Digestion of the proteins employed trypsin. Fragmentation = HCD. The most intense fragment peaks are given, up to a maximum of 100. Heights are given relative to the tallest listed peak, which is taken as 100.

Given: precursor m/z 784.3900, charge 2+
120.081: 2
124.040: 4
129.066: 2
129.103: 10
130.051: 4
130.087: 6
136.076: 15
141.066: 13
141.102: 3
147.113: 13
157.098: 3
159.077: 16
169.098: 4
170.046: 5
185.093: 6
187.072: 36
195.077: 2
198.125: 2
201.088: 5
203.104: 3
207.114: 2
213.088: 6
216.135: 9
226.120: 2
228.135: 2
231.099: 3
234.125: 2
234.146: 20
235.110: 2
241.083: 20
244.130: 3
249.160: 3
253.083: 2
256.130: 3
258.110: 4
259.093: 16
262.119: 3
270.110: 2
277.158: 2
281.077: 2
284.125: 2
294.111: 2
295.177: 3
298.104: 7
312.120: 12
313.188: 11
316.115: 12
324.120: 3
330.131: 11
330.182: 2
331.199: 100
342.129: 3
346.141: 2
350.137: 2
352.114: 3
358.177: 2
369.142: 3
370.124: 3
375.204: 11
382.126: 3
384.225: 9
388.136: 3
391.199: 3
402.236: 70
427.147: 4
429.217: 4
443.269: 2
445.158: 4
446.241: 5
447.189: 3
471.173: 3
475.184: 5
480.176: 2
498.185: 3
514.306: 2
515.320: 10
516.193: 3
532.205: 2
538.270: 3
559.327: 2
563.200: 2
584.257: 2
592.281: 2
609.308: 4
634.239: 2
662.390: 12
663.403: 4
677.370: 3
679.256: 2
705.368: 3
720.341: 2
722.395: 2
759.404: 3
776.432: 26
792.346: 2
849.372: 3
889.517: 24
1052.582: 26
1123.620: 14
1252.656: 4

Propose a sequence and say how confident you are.
- GEEEAYLNFIAPSK: 0.99

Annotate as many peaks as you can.
147.113 (y1) | 234.146 (y2) | 331.199 (y3) | 402.236 (y4) | 515.320 (y5) | 662.390 (y6) | 776.432 (y7) | 889.517 (y8) | 1052.582 (y9) | 1123.620 (y10) | 1252.656 (y11) | 187.072 (b2) | 316.115 (b3) | 445.158 (b4) | 516.193 (b5) | 679.256 (b6) | 792.346 (b7) | 129.103 (y1-H2O) | 130.087 (y1-NH3) | 216.135 (y2-H2O) | 313.188 (y3-H2O) | 384.225 (y4-H2O) | 759.404 (y7-NH3) | 298.104 (b3-H2O) | 427.147 (b4-H2O) | 498.185 (b5-H2O) | 159.077 (a2) | 141.102 (int AP-CO) | 157.098 (int PS-CO) | 169.098 (int AP) | 185.093 (int PS) | 201.088 (int EA) | 207.114 (int AY-CO) | 228.135 (int LN) | 231.099 (int EE-CO) | 234.125 (int NF-CO) | 235.110 (int AY) | 241.083 (int EE-H2O) | 249.160 (int YL-CO) | 256.130 (int APS) | 259.093 (int EE) | 262.119 (int NF) | 277.158 (int YL) | 312.120 (int EEA-H2O) | 330.131 (int EEA) | 370.124 (int EEE-H2O) | 375.204 (int LNF) | 388.136 (int EEE) | 391.199 (int YLN) | 446.241 (int NFIA) | 538.270 (int YLNF) | 120.081 (imm. F) | 136.076 (imm. Y)

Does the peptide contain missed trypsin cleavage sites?
No.

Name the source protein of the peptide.
Engulfment and cell motility protein 3 (ELMO3, Q96BJ8), residues 635 to 648.

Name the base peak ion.
The annotation at m/z 331.199 is y3, which stands for the last 3 residues (PSK), charge 1+.